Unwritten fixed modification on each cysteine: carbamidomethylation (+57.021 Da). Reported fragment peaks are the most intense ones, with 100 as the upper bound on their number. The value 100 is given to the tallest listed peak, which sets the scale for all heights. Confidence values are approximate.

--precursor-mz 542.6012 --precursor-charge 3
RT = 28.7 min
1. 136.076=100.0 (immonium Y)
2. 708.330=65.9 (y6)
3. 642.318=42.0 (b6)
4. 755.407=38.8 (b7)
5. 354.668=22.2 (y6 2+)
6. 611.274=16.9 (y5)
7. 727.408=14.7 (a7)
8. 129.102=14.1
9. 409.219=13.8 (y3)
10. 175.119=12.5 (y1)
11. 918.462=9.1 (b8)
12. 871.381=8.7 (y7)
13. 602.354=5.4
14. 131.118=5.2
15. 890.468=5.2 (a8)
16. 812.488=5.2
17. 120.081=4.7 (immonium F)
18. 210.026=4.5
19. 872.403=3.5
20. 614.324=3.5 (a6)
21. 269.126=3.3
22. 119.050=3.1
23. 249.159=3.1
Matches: {"E[+14.0157]RPSSAIYPSDSFR": "25%", "ER[+14.0157]PSSAIYPSDSFR": "5%", "another sequence or form": "70%"}
Positional isomers that this scan does not fully resolve.

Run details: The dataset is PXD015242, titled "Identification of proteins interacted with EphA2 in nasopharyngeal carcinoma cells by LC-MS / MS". The specimen is from Homo sapiens. Experimental condition: strain: 5-8F nasopharyngeal carcinoma cell line; material: cell lysate; health: nasopharyngeal carcinoma; extract: anti-EphA2 co-immunoprecipitate, SDS-PAGE in-gel tryptic digest. Digest: trypsin. The spectra come from Q Exactive, and fragmentation was by HCD.